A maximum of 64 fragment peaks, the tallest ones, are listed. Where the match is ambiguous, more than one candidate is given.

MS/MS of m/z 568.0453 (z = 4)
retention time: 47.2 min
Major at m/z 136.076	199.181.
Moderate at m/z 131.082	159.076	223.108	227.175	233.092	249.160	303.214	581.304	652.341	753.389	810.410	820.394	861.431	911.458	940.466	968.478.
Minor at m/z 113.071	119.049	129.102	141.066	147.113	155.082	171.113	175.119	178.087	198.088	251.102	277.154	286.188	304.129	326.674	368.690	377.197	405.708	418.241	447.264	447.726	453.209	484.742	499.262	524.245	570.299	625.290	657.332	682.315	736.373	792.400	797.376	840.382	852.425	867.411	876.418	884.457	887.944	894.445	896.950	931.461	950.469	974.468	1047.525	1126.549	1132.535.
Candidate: ILYSAPRSTGPGTGTGTAYDRK (99%)
Modified residues: none; Calculated mass: 2268.1499 Da; Error: +1.0 ppm; Explained intensity: 79%; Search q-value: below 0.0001; Residues the ladder does not order: P6-P11, G12-T13
Assignments: 147.113 is y1; 303.214 is y2; 418.241 is y3; 581.304 is y4; 652.341 is y5; 326.674 is y5^2; 753.389 is y6; 377.197 is y6^2; 810.410 is y7; 405.708 is y7^2; 911.458 is y8; 968.478 is y9; 484.742 is y9^2; 1126.549 is y11; 861.431 is y17^2; 896.950 is y18^2; 940.466 is y19^2; 227.175 is b2; 129.102 is y1-H2O; 286.188 is y2-NH3; 792.400 is y7-H2O; 950.469 is y9-H2O; 852.425 is y17-H2O^2; 887.944 is y18-H2O^2; 931.461 is y19-H2O^2; 199.181 is a2; 131.082 is SA-CO internal; 141.066 is SA-H2O internal; 155.082 is GP internal; 159.076 is SA internal; 223.108 is YS-CO internal; 233.092 is YS-H2O internal; 249.160 is LY-CO internal; 251.102 is YS internal; 277.154 is LY internal; 499.262 is PRSTG internal; 136.076 is immonium Y

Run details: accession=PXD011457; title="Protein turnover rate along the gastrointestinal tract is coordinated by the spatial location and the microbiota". The sample was prepared from Mus musculus. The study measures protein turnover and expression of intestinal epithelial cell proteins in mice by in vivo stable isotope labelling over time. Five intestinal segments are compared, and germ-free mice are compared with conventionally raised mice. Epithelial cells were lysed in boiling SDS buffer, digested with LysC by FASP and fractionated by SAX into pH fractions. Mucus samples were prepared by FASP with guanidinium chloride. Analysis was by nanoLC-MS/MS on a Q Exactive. Experimental condition: fraction: SAX fraction pH 11. The data were collected using HCD fragmentation.